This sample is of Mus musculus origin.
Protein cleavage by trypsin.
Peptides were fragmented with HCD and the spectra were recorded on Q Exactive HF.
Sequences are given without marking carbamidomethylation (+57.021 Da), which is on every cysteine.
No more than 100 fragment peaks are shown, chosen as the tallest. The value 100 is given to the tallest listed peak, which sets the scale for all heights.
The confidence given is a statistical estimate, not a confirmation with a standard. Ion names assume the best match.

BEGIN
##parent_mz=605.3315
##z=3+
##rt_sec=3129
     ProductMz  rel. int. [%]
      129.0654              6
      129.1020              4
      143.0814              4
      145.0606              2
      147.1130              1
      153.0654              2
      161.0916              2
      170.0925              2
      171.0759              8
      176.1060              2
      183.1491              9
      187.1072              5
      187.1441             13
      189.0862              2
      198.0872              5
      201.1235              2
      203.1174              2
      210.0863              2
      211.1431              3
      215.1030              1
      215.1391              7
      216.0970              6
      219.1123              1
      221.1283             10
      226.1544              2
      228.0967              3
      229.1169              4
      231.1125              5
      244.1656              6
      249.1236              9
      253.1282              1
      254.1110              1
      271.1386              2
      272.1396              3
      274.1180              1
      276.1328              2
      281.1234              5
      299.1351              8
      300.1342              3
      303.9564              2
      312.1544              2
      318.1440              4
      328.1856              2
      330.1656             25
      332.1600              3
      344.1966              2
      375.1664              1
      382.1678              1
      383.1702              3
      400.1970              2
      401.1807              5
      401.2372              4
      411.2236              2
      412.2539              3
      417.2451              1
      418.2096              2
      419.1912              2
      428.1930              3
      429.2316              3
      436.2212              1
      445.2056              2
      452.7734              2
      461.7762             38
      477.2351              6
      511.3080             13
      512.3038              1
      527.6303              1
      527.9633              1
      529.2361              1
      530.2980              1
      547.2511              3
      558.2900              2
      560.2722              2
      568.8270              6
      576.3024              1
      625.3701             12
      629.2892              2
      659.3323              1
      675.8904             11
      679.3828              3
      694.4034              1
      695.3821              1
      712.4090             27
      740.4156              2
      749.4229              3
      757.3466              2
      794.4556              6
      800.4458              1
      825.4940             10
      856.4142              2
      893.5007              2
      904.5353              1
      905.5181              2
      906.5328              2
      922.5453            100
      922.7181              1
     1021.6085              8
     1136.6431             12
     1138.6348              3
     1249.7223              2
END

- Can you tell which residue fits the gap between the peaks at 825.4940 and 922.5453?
  Observed difference: 97.0513. Matching residue: proline (P). Residue mass: 97.0528.

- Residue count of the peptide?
  Its length is 18 residues.

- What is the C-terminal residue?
  Lysine (K)

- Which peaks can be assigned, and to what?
  147.1130 y1 +K; 244.1656 y2 +P; 412.2539 y4 +PA; 625.3701 y6 +GR; 712.4090 y7 +S; 825.4940 y8 +I; 922.5453 y9 +P; 461.7762 y9++; 1021.6085 y10 +V; 511.3080 y10++; 1136.6431 y11 +D; 568.8270 y11++; 1249.7223 y12 +I; 675.8904 y13++ +T; 749.4229 y14++ +F; 129.0654 b2 +AG; 216.0970 b3 +S; 129.1020 y1-H2O; 226.1544 y2-H2O; 694.4034 y7-H2O; 695.3821 y7-NH3; 904.5353 y9-H2O; 905.5181 y9-NH3; 452.7734 y9-H2O++; 740.4156 y14-H2O++; 198.0872 b3-H2O; 299.1351 b4-H2O; 547.2511 b6-H2O; 145.0606 internal-GS; 161.0916 internal-ST-CO; 171.0759 internal-ST-H2O; 183.1491 internal-PI-CO; 187.1072 internal-DV-CO; 187.1441 internal-TI-CO; 189.0862 internal-ST; 201.1235 internal-IS; 211.1431 internal-PI; 215.1030 internal-DV; 215.1391 internal-TI; 221.1283 internal-TF-CO; 229.1169 internal-ID; 231.1125 internal-TF-H2O; 249.1236 internal-TF; 312.1544 internal-DVP; 328.1856 internal-IDV; 330.1656 internal-TID; 429.2316 internal-TIDV; 477.2351 internal-FTID

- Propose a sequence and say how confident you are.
  1. AGSTFTIDVPISGRPAPK: 0.99

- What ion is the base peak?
  The peak at m/z 922.5453 comes from y9, that is, the last 9 residues (PISGRPAPK), charge 1+.

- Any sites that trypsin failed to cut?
  Zero.

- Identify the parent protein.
  Titin (Ttn, A2ASS6), residues 30450 to 30467.

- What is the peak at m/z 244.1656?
  What appears at m/z 244.1656 is y2, namely the last 2 residues (PK), charge 1+.